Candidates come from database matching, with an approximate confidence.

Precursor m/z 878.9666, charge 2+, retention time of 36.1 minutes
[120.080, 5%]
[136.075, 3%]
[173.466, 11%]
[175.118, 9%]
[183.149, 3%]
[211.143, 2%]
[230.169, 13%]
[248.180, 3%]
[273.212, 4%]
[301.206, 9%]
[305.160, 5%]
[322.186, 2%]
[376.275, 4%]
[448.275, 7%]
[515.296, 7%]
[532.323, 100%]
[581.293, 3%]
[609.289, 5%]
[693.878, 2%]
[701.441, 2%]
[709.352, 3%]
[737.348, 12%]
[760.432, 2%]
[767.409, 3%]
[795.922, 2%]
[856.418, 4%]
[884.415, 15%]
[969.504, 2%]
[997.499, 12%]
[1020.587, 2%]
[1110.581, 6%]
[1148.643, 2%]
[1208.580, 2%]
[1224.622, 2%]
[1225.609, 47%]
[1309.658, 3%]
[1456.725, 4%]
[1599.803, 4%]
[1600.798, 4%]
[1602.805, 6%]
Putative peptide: (+229.16)-AFC(+57.02)Q(+0.98)FILDPIFR
Match confidence: 98%
Alternatives: -
PTMs: a TMT 6/10/11-plex tag on the N-terminus, carbamidomethylation on C3 and deamidation on Q4
Formula: C81[13C]4H126N17[15N]O20S
Explained intensity: 83%
Protein: Elongation factor 2 (CTHT_0033570, G0S5T7)
Protein positions: 274-285
Observed mass: 1755.919 Da
Annotated peaks:
120.080	Imm-F
175.118	y1+
183.149	int(PI-CO)
211.143	int(PI)
230.169	intact tag
273.212	a1+
301.206	b1+
305.160	y2-NH3+
322.186	y2+
448.275	b2+
515.296	y4-NH3+
532.323	y4+
709.352	a4+
737.348	b4+
760.432	y6+
856.418	a5+
884.415	b5+
969.504	a6+
997.499	b6+
1020.587	y8+
1110.581	b7+
1208.580	b8-NH3+
1225.609	b8+
1309.658	y10+
1456.725	y11+

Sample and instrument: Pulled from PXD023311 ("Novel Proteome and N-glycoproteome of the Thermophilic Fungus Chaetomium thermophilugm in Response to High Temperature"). Taxonomy: Thermochaetoides thermophila. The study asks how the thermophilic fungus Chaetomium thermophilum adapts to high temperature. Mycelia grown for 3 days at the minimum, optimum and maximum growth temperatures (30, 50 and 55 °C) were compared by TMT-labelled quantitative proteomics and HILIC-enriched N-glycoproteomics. Peptides were generated by digestion with trypsin. Fragmentation by HCD; spectra measured on Q Exactive Plus.